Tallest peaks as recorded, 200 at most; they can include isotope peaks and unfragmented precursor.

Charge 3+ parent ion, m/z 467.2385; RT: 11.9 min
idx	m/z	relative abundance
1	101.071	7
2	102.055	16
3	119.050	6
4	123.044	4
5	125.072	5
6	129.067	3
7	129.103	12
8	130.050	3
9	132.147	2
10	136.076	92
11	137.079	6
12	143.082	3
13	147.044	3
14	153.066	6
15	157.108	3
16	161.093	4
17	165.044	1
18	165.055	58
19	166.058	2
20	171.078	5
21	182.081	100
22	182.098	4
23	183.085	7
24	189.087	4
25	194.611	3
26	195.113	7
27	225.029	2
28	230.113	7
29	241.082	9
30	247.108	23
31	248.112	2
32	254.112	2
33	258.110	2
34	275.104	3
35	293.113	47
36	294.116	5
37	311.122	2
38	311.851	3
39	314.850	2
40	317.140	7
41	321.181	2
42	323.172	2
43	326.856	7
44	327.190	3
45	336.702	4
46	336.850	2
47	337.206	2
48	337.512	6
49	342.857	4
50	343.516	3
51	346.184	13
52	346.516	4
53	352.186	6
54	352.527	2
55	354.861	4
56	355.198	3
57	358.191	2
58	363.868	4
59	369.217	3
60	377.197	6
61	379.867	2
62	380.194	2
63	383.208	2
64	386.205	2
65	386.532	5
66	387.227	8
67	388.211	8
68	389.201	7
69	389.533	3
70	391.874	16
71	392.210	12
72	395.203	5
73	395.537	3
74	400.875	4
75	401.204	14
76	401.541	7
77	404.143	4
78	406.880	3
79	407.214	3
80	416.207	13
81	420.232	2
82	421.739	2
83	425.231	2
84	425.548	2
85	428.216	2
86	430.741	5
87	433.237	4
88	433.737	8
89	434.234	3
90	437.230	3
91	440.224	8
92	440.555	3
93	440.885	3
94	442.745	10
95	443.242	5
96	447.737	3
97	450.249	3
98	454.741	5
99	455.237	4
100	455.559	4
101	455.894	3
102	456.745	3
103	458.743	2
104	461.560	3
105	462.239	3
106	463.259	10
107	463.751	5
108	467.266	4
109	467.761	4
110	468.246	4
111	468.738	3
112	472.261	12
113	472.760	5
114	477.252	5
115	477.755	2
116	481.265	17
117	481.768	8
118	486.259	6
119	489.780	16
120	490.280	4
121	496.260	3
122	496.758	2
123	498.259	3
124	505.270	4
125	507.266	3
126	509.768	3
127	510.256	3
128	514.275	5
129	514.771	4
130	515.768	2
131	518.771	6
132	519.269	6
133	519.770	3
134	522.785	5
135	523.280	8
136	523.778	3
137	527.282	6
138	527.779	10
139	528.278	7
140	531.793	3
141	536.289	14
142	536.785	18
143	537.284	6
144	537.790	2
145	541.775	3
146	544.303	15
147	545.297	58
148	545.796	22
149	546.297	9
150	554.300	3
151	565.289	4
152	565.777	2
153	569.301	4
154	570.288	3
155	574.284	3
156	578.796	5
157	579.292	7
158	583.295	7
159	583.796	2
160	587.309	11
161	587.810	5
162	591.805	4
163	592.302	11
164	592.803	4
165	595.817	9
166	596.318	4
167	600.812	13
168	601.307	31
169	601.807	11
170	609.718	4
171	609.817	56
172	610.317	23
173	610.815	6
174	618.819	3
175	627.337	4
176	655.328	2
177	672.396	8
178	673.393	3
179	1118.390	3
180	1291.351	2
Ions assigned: 182.081 y1, 136.076 imm. Y, 545.297 b9^2, 609.817 b10^2, 293.113 y2-18, 601.307 b10-17^2, 610.317 b10^2 iso1, 545.796 b9^2 iso1, 536.785 b9-17^2, 481.265 b8^2, 102.055 imm. E, 544.303 b4, 536.289 b9-18^2, 416.207 b3, 600.812 b10-18^2, 472.261 b8-18^2, 601.807 b10-17^2 iso1, 546.297 b9^2 iso2, 387.227 b6^2, 388.211 a3, 481.768 b8^2 iso1, 672.396 b5, 101.071 imm. Q, 317.140 b2, 183.085 y1 iso1, 230.113 internal TQ, 537.284 b9-17^2 iso1, 137.079 imm. Y iso1, 610.815 b10^2 iso2, 294.116 y2-18 iso1, 430.741 b7^2, 171.078 internal TS-18, 472.760 b8-18^2 iso1, 336.702 b5^2, 161.093 internal TS-28, 189.087 internal TS, 461.560 precursor-17^3, 421.739 b7-18^2, 537.790 b9-17^2 iso2, 258.110 internal QE, 311.122 y2, 337.206 b5^2 iso1
Putative IDs:
* RC(cam)VKKTSTQEY | 0.99
Modifications: carbamidomethylation on C2
Elemental formula: C58H98N18O20S
Calculated monoisotopic mass: 1398.6925 Da
Matched intensity: 50%
Bond coverage: 9 of 10
Protein: Calcium/calmodulin-dependent protein kinase type II subunit gamma (CAMK2G, Q13555)
Position in protein: 30-40
Measured neutral mass: 1398.694 Da
Specificity: one end was not made by the enzyme

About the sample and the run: The analysed material came from Homo sapiens. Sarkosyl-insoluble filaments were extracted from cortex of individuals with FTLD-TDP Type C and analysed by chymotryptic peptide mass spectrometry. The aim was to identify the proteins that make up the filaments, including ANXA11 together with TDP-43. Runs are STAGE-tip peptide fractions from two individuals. Experimental condition: material: prefrontal cortex, sarkosyl-insoluble filament extract; clinical group: FTLD-TDP type C; extract: sarkosyl-insoluble, chymotrypsin digest; fraction: 5. The enzyme used for digestion was chymotrypsin. Tandem mass spectra were obtained on Q Exactive Plus by means of HCD fragmentation.